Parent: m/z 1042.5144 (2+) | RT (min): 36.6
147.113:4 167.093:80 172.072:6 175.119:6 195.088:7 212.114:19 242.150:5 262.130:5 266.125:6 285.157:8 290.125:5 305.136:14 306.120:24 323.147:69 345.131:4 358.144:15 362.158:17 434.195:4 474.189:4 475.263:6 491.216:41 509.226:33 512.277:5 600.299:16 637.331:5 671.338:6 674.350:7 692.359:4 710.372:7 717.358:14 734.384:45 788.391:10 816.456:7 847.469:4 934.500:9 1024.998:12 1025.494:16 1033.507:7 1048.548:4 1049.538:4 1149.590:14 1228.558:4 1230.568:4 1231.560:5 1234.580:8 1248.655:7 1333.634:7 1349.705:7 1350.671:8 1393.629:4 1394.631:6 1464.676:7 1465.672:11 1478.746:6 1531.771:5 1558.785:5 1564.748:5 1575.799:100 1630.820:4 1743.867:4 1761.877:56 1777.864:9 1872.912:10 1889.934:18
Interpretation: H[Carbamidomethyl]QWPETVTNSIPPYTTR (low, 45%); or [Carbamidomethyl]-HQWPETVTNSIPPYTTR (low, 45%)
The fragments leave the site open.
Observed mass: 2083.014 Da
Peak labels (top candidate): 167.093 is a1; 175.119 is y1; 305.136 is b2-H2O; 306.120 is b2-NH3; 323.147 is b2; 491.216 is b3-H2O; 509.226 is b3; 637.331 is y5; 717.358 is y6-NH3; 734.384 is y6; 847.469 is y7; 934.500 is y8; 1033.507 is prec-H2O(2+); 1048.548 is y9; 1149.590 is y10; 1248.655 is y11; 1349.705 is y12; 1478.746 is y13; 1558.785 is y14-NH3; 1575.799 is y14; 1743.867 is y15-H2O; 1761.877 is y15; 1872.912 is y16-NH3; 1889.934 is y16

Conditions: The specimen is from Prevotella intermedia ATCC 25611 = DSM 20706. Enzyme used for proteolysis: trypsin. Data were collected on Orbitrap Fusion Lumos.